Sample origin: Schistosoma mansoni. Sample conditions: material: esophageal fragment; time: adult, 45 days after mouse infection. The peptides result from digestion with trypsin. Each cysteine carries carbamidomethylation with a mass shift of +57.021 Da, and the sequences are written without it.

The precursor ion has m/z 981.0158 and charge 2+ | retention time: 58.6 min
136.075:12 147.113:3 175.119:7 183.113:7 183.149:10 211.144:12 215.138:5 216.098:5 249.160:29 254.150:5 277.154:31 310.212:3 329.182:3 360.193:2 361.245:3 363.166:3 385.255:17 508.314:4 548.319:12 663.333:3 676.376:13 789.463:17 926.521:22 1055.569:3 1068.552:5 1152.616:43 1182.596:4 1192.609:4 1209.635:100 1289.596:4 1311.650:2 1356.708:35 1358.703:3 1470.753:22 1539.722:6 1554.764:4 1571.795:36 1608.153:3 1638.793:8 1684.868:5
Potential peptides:
1. LYITNFGPEHLQYPIR | 0.99
PTMs: none; Chemical formula: C93H137N23O24; Precursor error: -1.9 ppm; Matched intensity: 87%; Measured neutral mass: 1960.017 Da
Annotation: imm(Y) = 136.075, y1 = 175.119, internal PI-CO = 183.149, internal PI = 211.144, internal IT = 215.138, internal TN = 216.098, a2 = 249.160, b2 = 277.154, internal ITN = 329.182, internal TNF = 363.166, y3 = 385.255, y4 = 548.319, y5 = 676.376, y6 = 789.463, y7 = 926.521, y8 = 1055.569, y9 = 1152.616, y10-NH3 = 1192.609, y10 = 1209.635, y11 = 1356.708, y12 = 1470.753, y13-NH3 = 1554.764, y13 = 1571.795, y14 = 1684.868